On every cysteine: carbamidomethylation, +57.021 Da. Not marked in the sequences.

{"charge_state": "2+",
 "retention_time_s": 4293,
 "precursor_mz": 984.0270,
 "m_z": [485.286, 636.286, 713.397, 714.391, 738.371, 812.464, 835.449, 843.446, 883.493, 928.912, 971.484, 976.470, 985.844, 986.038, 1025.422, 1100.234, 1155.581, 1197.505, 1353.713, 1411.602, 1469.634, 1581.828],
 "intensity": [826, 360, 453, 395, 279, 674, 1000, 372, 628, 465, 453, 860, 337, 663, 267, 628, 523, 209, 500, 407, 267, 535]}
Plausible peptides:
  WIDQGATQAIAVVEVPNR (90%)
Molecular formula: C87H139N25O27
Matched intensity: 37%
Bond coverage: 6 of 17
Protein: DUF2797 domain-containing protein (SAMN05444388_101198, A0A1M6RII5)
Position in protein: 129-146
Organism: Flavobacterium johnsoniae
Residues the ladder does not order: W1-I10, P16-R18
Interpreted peaks:
  485.29 y4
  812.46 y7
  883.49 y8
  1581.83 b15
  1155.58 b11
  1353.71 b13
  713.40 y6

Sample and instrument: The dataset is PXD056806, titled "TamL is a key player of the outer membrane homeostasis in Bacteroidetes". The sample analysed here came from Flavobacterium johnsoniae. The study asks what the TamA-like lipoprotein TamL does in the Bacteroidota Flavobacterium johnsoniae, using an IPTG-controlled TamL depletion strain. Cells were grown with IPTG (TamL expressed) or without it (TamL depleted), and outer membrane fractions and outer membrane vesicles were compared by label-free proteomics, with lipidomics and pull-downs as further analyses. Sample conditions: medium: CYE medium. Cleaved with trypsin. Mass spectrometer: timsTOF Pro.